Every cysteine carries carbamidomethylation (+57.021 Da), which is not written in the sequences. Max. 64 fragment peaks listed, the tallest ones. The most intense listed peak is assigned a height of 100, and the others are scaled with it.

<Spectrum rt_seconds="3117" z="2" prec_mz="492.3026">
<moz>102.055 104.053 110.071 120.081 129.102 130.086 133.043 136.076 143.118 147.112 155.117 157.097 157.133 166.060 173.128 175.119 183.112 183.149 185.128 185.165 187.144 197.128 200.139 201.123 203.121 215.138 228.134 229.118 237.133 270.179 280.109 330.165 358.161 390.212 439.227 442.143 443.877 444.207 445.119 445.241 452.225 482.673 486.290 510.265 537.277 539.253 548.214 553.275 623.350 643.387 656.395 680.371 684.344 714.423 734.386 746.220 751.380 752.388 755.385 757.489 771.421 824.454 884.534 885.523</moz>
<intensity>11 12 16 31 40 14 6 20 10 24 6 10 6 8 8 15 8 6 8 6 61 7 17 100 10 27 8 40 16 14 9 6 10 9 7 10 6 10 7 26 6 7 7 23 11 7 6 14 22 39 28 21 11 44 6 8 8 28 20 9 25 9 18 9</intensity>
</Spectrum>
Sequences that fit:
1. VGLAGNAILR [99%]
Mods: none
Molecular formula: C43H78N14O12
Calculated mass: 982.5924 Da
Mass error: -1.7 ppm
Bond coverage: 5 of 9
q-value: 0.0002
From protein: Neutrophil gelatinase-associated lipocalin (LCN2, P80188)
Location: 54-63
Species: Homo sapiens
Precursor neutral mass: 982.591 Da
Order taken from the database: G5-L9
Assignments: {"175.119": "y_1", "643.387": "y_6", "714.423": "y_7", "884.534": "y_9", "157.097": "b_2", "270.179": "b_3", "129.102": "a_2"}

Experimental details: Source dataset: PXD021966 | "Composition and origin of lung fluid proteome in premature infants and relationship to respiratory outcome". The biological material was derived from Homo sapiens. Global proteomics of tracheal aspirate and plasma from intubated extremely premature infants with lung injury, to find the composition and origin of lung fluid proteins and candidate biomarkers of later respiratory outcome. This deposit contains tracheal aspirate and plasma runs from different infants. Experimental condition: material: tracheal aspirate; clinical group: intubated premature infant with lung injury. Cleavage enzyme: trypsin. MS instrument: Q Exactive | fragmentation: HCD.